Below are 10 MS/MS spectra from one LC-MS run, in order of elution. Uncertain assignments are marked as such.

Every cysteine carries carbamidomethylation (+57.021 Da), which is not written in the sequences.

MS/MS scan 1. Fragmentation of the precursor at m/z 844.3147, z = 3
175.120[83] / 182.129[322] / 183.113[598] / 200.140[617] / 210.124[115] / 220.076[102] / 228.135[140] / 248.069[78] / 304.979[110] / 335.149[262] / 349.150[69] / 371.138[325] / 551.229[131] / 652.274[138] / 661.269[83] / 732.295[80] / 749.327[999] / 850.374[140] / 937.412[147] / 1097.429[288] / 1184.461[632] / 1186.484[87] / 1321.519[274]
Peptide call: QVCSCNCNGEHSCSTPTSECR selected as M+1
Estimated probability: 85%
Runners-up: QVCSCNCN[+0.9840]GEHSCSTPTSECR, probability 10%
Formula: C92H148N34O40S5; Protein match: Uncharacterized protein (DPMN_031324, A0A9D4RH80); Precursor neutral mass: 2529.922 Da (M+1 peak)
Matched peaks (best match): y6 749.33; y10 1184.46; a2 200.14; b3-NH3 371.14; y9 1097.43; y11 1321.52; y2 335.15; y8 937.41; y7 850.37; b2 228.14; y5 652.27; y4 551.23; b2-H2O 210.12; CS-CO internal 220.08; y1 175.12; y11 2+ 661.27; y6-NH3 732.30; CS internal 248.07

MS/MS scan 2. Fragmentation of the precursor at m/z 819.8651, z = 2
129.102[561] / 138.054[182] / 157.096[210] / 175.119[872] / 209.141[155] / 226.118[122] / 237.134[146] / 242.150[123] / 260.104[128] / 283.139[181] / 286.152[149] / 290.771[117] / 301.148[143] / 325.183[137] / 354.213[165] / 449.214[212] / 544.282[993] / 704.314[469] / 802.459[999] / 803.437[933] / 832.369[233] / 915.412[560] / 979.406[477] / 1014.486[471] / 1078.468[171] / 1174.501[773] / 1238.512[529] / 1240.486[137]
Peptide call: GVGSVCVM[+15.9949]QCPSGQR selected as M+1
Estimated probability: 99%
Formula: C63H108N22O23S3; Protein match: Uncharacterized protein (DPMN_091793, A0A9D4L161); Precursor neutral mass: 1637.716 Da (M+1 peak)
Matched peaks: y5 544.28; y1 175.12; y10-CH4SO 1174.50; a2 129.10; y8-CH4SO 915.41; y10 1238.51; y8 979.41; y6 704.31; y7 832.37; b2 157.10; b4-H2O 283.14; y9 1078.47; y2-NH3 286.15; b4 301.15; VC internal 260.10

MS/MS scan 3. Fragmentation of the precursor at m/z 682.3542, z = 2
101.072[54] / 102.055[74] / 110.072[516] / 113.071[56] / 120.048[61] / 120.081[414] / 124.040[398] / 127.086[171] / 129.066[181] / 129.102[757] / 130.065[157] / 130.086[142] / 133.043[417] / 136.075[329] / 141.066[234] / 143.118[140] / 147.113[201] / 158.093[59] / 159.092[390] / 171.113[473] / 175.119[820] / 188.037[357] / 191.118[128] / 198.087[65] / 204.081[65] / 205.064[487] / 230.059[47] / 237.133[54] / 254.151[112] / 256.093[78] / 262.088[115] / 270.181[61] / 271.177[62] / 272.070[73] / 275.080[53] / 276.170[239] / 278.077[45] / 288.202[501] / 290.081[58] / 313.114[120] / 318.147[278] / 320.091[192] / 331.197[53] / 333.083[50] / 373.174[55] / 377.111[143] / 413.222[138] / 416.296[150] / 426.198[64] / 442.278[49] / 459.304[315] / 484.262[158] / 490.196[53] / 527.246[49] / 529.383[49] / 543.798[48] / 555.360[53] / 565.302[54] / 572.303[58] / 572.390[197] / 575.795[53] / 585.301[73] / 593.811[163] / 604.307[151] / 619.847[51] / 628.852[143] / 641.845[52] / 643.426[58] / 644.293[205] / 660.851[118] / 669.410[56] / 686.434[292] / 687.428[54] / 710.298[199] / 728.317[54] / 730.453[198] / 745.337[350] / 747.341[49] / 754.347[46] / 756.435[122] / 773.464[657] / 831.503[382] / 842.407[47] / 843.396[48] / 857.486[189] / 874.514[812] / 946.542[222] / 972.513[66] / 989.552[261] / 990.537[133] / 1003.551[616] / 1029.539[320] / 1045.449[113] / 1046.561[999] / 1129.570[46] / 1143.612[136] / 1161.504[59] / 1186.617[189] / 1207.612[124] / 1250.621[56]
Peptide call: IGM[+15.9949]GDTSNLK[+43.0058]IR
Estimated probability: 90%
Formula: C55H98N18O20S; Mass error: +1.0 ppm; Protein match: Uncharacterized protein (DPMN_108715, A0A9D4K9F4); Precursor neutral mass: 1362.694 Da
Matched peaks: y9 1046.56; y1 175.12; y7 874.51; y6 773.46; y2 288.20; b2 171.11; y9-NH3 1029.54; y3 459.30; y5 686.43; b3 318.15; y8 989.55; y4 572.39; M[+15.9949]GD internal 320.09; y7-NH3 857.49; y11-CH4SO 1186.62; GM[+15.9949]GD internal 377.11; a2 143.12; y6-NH3 756.44; GM[+15.9949]G internal 262.09; b3-CH4SO 254.15; y8-NH3 972.51; b5-CH4SO 426.20; y2-NH3 271.18; y1-NH3 158.09; y5-NH3 669.41; y11 1250.62; b8-CH4SO 728.32; y4-NH3 555.36; b5 490.20; b6-CH4SO 527.25; y3-NH3 442.28

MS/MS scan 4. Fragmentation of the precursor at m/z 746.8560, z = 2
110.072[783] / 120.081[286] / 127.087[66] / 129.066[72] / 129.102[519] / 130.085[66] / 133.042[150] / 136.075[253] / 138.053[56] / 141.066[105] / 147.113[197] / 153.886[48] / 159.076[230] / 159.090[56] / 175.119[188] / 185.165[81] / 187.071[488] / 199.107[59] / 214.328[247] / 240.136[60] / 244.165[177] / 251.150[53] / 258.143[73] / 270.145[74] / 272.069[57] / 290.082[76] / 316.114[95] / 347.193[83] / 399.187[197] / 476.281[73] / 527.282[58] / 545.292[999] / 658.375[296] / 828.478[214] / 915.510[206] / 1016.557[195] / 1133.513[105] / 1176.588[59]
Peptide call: GEECTSGLLPTAEK selected as M+1
Estimated probability: 99%
Formula: C61H102N16O25S; Protein match: Uncharacterized protein (DPMN_144867, A0A9D4F405); Precursor neutral mass: 1491.697 Da (M+1 peak)
Matched peaks: y5 545.29; y1-H2O 129.10; b2 187.07; y6 658.38; a2 159.08; y8 828.48; y9 915.51; PTAE internal 399.19; y1 147.11; y10 1016.56; imm(C(cam)) 133.04; b3 316.11; y3 347.19; EC internal 290.08; PTA internal 270.15; y2-H2O 258.14; y1-NH3 130.09; y11 1176.59; PT internal 199.11; y5-H2O 527.28; EC-H2O internal 272.07

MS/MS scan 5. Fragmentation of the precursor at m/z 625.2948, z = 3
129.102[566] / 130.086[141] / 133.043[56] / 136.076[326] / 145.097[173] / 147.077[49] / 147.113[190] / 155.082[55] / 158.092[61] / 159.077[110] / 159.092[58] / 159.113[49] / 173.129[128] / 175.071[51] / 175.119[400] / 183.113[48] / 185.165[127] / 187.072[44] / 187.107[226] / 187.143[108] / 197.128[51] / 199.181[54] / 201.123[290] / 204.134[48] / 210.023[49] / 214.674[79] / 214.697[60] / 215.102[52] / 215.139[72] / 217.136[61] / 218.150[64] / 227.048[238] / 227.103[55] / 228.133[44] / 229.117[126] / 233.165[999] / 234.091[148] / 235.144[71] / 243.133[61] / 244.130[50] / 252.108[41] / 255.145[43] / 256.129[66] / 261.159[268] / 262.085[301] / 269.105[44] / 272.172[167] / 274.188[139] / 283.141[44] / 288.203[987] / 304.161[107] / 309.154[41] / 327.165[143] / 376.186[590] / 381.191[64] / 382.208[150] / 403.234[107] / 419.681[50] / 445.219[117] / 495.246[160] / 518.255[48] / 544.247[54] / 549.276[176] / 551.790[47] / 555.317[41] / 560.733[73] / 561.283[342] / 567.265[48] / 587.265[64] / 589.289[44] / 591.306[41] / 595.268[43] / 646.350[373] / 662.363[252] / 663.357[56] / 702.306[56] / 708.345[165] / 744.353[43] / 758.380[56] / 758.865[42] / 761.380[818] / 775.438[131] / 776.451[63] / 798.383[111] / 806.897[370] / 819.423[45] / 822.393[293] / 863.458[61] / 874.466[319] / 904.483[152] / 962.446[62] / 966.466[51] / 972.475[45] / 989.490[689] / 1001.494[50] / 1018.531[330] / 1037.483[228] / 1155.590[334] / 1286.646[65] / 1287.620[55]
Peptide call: TCPGTAMHNEIISW[+3.9949]PR
Estimated probability: 90%
Formula: C79H124N24O25S2; Mass error: +0.8 ppm; Protein match: Peptidoglycan-recognition protein (DPMN_056893, A0A9D4CSJ6); Precursor neutral mass: 1872.863 Da
Matched peaks: y1 175.12; y14 2+ 806.90; y9 1155.59; y8 1018.53; b2 262.09; y5 662.36; y4 549.28; y2 272.17; y7 904.48; a2 234.09; PGTA internal 327.17; y6 775.44; y3-NH3 445.22; y14-NH3 2+ 798.38; PGT internal 256.13; y1-NH3 158.09; imm(W) 159.09; imm(C(cam)) 133.04; y13 2+ 758.38; y8-NH3 1001.49; y2-NH3 255.15; PGTAMH internal 595.27

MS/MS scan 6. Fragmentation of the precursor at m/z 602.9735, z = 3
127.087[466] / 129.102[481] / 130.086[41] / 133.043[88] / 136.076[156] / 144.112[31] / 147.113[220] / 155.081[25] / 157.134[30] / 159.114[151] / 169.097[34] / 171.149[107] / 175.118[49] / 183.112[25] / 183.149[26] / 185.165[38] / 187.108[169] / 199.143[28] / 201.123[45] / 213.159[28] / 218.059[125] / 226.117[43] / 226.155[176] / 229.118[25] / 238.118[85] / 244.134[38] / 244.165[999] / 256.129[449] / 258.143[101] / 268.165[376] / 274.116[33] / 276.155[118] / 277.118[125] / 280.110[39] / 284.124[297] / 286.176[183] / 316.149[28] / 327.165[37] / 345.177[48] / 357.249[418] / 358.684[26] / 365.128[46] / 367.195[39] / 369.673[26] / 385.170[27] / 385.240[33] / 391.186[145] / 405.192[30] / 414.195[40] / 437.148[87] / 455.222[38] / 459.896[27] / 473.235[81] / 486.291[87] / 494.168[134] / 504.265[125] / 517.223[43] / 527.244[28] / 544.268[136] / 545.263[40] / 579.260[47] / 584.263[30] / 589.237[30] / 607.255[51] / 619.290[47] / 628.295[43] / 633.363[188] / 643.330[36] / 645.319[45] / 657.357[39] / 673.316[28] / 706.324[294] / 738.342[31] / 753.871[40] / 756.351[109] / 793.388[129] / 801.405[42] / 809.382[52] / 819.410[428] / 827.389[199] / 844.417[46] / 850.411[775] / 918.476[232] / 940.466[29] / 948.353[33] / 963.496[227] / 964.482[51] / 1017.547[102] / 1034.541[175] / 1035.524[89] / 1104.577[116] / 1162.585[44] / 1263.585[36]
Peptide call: [+43.0058]-KETDKQALGCFELPK
Estimated probability: 45%
Runners-up: K[+43.0058]ETDKQALGCFELPK, probability 35%; KETDK[+43.0058]QALGCFELPK, probability 10%
Protein match: Uncharacterized protein (DPMN_101509, A0A9D4R964); Precursor neutral mass: 1805.899 Da
Matched peaks (best match): y2 244.17; y7 850.41; y1-H2O 129.10; y3 357.25; b2-NH3 284.12; y8 963.50; y1 147.11; b7-NH3 827.39; y5 633.36; y2-H2O 226.16; y9 1034.54; GCFE internal 494.17; y6 793.39; b6-NH3 756.35; imm(C(cam)) 133.04; CFE internal 437.15; y4 486.29; TDKQ internal 473.24; TDK internal 345.18; b10-NH3 2+ 579.26; b7 844.42; GCF internal 365.13; b5 645.32; y10 1162.59; b5-NH3 628.30; b4 517.22; y1-NH3 130.09; b7-NH3 2+ 414.20; TDK-H2O internal 327.17; a1 144.11; b8-NH3 940.47; b3-NH3 385.17

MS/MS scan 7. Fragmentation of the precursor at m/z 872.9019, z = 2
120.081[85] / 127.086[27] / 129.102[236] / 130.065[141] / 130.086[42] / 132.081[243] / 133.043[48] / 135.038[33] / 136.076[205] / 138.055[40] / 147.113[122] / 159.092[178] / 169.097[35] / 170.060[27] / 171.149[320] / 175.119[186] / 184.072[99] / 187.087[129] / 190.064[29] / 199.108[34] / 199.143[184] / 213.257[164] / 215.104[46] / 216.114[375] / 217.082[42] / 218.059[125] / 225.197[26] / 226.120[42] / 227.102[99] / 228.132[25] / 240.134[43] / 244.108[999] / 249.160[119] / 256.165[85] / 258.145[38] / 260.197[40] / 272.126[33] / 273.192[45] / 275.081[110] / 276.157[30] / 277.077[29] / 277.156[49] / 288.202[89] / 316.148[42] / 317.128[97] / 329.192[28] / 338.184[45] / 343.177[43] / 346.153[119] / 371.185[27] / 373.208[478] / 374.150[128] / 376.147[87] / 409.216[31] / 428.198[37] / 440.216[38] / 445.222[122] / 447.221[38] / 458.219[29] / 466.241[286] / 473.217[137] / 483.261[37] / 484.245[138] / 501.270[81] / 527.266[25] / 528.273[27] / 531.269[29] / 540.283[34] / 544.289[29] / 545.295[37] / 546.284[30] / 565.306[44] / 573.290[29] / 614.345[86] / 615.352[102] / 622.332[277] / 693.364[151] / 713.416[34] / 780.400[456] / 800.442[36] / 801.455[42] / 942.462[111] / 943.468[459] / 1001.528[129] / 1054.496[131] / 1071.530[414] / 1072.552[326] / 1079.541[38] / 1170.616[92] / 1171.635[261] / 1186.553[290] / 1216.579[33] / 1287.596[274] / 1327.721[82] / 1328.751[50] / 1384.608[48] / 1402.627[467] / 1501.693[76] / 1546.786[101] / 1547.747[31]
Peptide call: GWVDTDQYSAGVGAYR
Estimated probability: 99%
Formula: C77H109N21O26; Mass error: +2.3 ppm; Protein match: Uncharacterized protein (DPMN_059662, A0A9D4HGV9); Precursor neutral mass: 1743.789 Da
Matched peaks: b2 244.11; y13 1402.63; y9 943.47; y8 780.40; y10 1071.53; a2 216.11; y11 1186.55; y4 466.24; y6 622.33; y12 1287.60; imm(Y) 136.08; y1 175.12; imm(W) 159.09; y7 693.36; y10-NH3 1054.50; y14 1501.69; y13-H2O 1384.61; VD internal 215.10; y2 338.18; y5 565.31; b3 343.18; VDT internal 316.15; DT internal 217.08; y3 409.22; y10-H2O 2+ 527.27

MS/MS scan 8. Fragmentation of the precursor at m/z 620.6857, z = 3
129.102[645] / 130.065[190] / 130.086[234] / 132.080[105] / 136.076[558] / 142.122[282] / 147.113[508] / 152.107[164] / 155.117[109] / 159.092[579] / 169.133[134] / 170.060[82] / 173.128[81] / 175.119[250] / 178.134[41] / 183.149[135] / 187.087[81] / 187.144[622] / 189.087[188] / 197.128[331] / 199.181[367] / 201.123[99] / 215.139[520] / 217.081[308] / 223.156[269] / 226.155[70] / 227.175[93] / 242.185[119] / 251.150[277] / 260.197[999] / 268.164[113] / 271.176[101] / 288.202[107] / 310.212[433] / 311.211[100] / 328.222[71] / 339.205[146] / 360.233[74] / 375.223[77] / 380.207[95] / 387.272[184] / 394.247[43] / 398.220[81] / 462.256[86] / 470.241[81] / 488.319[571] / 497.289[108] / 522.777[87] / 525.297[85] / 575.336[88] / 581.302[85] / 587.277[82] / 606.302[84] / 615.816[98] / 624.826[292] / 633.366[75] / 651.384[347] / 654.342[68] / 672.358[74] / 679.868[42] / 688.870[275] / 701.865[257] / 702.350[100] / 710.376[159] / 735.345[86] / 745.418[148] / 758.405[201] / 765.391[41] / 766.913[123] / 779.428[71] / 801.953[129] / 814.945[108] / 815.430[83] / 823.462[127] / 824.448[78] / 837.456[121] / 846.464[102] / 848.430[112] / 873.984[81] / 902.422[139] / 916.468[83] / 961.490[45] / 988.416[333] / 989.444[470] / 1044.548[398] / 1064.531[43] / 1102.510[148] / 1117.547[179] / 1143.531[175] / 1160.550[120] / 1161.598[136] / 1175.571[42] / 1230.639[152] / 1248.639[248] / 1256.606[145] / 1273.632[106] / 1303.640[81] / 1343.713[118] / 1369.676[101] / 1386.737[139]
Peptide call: LTLIK[+43.0058]SSIDRDISDLK
Estimated probability: 90%
Formula: C80H142N22O28; Mass error: -0.6 ppm; Protein match: MIB/HERC2 domain-containing protein (DPMN_077952, A0A9D3YQA5); Precursor neutral mass: 1859.035 Da
Matched peaks: y2 260.20; y1-H2O 129.10; a2 187.14; b2 215.14; y1 147.11; b3-H2O 310.21; b2-H2O 197.13; y11 2+ 624.83; y12-NH3 2+ 701.87; y11 1248.64; y1-NH3 130.09; y13-NH3 2+ 758.41; y12 2+ 710.38; y11-H2O 1230.64; y10 1161.60; y14 2+ 823.46; y13 2+ 766.91; y2-H2O 242.19; y14-NH3 2+ 814.95; y7 846.46; y11-H2O 2+ 615.82; y5 575.34; y4 462.26; y10 2+ 581.30; y15 2+ 873.98; y3 375.22; y6-H2O 672.36; b3 328.22; y8 961.49

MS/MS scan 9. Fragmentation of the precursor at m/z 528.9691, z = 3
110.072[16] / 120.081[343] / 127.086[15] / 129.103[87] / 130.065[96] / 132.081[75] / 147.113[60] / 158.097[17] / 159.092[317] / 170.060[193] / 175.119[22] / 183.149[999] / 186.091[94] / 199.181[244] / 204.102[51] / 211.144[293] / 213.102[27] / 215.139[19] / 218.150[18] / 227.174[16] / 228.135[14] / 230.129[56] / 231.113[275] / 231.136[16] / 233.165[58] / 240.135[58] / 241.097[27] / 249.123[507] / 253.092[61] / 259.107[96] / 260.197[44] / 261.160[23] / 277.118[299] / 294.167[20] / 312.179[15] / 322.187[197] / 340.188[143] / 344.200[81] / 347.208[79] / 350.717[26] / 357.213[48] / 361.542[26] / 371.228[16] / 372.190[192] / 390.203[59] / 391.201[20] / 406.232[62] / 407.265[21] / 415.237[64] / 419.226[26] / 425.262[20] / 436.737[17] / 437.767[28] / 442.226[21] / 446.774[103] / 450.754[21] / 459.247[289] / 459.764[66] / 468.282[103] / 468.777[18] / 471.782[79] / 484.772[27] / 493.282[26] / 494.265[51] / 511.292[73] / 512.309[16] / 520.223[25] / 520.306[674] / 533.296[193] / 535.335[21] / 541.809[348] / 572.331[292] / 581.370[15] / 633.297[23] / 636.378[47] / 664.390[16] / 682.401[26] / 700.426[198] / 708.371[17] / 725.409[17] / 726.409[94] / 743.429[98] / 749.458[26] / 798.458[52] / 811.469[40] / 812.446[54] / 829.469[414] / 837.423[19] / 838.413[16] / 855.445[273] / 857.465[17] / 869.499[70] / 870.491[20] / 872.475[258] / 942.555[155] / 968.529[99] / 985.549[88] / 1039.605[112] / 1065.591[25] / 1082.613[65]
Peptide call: EFLIPIEK[+43.0058]LHRF
Estimated probability: 75%
Precursor neutral mass: 1583.885 Da
Matched peaks: a2 249.12; y8 2+ 541.81; imm(F) 120.08; b2 277.12; y4 572.33; y3 459.25; y6-NH3 855.45; y6 872.48; y2 322.19; y8-NH3 2+ 533.30; b3-H2O 372.19; PIE internal 340.19; y7-NH3 968.53; y5 743.43; b2-H2O 259.11; y5-NH3 726.41; y7 985.55; y8 1082.61; b3 390.20; y3 2+ 230.13; y7-NH3 2+ 484.77; y7 2+ 493.28; y8-NH3 1065.59; y3-NH3 442.23; y6 2+ 436.74; imm(H) 110.07

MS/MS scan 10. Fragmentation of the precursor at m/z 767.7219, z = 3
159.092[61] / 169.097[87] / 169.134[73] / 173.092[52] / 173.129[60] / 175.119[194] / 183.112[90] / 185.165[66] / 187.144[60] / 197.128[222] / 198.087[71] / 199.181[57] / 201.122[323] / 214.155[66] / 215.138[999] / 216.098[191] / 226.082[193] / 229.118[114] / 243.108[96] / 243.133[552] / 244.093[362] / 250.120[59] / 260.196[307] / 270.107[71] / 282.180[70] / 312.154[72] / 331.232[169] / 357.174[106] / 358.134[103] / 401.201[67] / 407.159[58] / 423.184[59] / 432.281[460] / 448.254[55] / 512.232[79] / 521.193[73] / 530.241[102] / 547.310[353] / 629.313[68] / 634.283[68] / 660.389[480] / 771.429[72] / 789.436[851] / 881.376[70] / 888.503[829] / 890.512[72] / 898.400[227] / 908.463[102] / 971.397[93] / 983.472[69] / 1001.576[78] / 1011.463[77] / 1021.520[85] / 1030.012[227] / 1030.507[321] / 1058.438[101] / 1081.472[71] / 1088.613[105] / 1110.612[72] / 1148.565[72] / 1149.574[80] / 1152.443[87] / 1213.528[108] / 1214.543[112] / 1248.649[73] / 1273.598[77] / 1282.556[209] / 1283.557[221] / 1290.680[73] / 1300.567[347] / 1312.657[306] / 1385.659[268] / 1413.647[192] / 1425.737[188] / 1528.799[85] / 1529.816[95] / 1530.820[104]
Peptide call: LENENYLISDSLVELDTALK + a sodium ion in place of a proton (+21.982 Da) (site open)
Estimated probability: 90%
Precursor neutral mass: 2300.144 Da
Matched peaks: a2 215.14; y7 789.44; y8 888.50; b2 243.13; y6 660.39; y4 432.28; EN internal 244.09; y5 547.31; b11 1300.57; IS internal 201.12; y18 2+ isotope 1030.51; y2 260.20; y12 1312.66; a12 1385.66; y18 2+ 1030.01; b11-NH3 1283.56; b11-H2O 1282.56; EN-H2O internal 226.08; b12 1413.65; EN-CO internal 216.10; y13 1425.74; y3 331.23; VE internal 229.12; b10 1213.53; b3 357.17; y10 1088.61; NEN internal 358.13; y16 2+ 908.46; IS-H2O internal 183.11; y9 1001.58; y7-H2O 771.43; LDTA internal 401.20; IS-CO internal 173.13; TA internal 173.09

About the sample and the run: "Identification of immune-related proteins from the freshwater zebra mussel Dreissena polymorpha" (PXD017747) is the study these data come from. Derived from Dreissena polymorpha. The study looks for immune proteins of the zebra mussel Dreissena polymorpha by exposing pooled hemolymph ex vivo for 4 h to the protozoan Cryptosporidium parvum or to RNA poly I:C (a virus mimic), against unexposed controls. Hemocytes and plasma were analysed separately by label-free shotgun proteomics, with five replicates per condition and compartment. Cleavage enzyme: trypsin. Data were collected on Q Exactive HF.